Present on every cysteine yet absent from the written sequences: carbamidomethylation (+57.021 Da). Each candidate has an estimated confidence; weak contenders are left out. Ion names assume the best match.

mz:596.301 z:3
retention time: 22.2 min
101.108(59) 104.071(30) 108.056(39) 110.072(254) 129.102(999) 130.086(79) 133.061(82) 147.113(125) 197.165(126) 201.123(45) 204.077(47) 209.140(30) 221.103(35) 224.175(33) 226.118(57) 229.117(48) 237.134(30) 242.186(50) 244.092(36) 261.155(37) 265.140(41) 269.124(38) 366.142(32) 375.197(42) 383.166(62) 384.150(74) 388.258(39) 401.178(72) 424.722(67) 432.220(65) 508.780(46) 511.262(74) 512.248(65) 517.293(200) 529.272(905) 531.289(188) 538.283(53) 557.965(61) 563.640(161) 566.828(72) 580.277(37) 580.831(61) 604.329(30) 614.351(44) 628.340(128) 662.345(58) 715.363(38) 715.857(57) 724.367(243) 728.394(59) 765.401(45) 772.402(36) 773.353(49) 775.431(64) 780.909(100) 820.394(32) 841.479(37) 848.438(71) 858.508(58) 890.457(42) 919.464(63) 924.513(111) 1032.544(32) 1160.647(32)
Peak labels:
- y1 +K, 147.113
- y2 +N, 261.155
- y4 +GG, 375.197
- y5 +G, 432.220
- y6 +P, 529.272
- y6^2, 265.140
- y7 +V, 628.340
- y8 +H, 765.401
- y15^2, 773.353
- b2 +KI, 242.186
- b6, 614.351
- b7 +N, 728.394
- b8 +I, 841.479
- b10^2 +T(+79.97)H, 580.277
- y1-18, 129.102
- y1-17, 130.086
- y6-17, 512.248
- y9-98, 848.438
- y9-98^2, 424.722
- y11-98^2, 538.283
- y15-98^2, 724.367
- y16-98^2, 780.909
- b2-18, 224.175
- b9-98, 924.513
- b10-98^2, 531.289
- b11-98, 1160.647
- a1, 101.108
- p-98^3, 563.640
- internal-SL, 201.123
- internal-HV-28, 209.140
- internal-LD, 229.117
- internal-HV, 237.134
- internal-PGGG, 269.124
- internal-PGGGN, 383.166
- H immonium, 110.072
Candidates:
1. KIGSLDNIT(+79.97)HVPGGGNK: near certain
PTMs: phosphorylation on T9
Formula: C73H124N23O27P
Calculated mass: 1785.8775 Da
Share of listed intensity explained: 72%
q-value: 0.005
From protein: Microtubule-associated protein tau (MAPT, P10636)
Location: 670-686
Taxon: Homo sapiens
Stretches of unproven order: K1-I2, G3-D6

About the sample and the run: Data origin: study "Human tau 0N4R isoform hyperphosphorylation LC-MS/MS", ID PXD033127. Source organism: Homo sapiens. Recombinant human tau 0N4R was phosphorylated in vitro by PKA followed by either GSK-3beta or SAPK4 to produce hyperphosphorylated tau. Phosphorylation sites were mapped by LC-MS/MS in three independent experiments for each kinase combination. Sample conditions: material: recombinant tau 0N4R protein; genotype: wild type tau; treatment: PKA then SAPK4 phosphorylation. Digestion enzyme: trypsin. MS instrument: Q Exactive.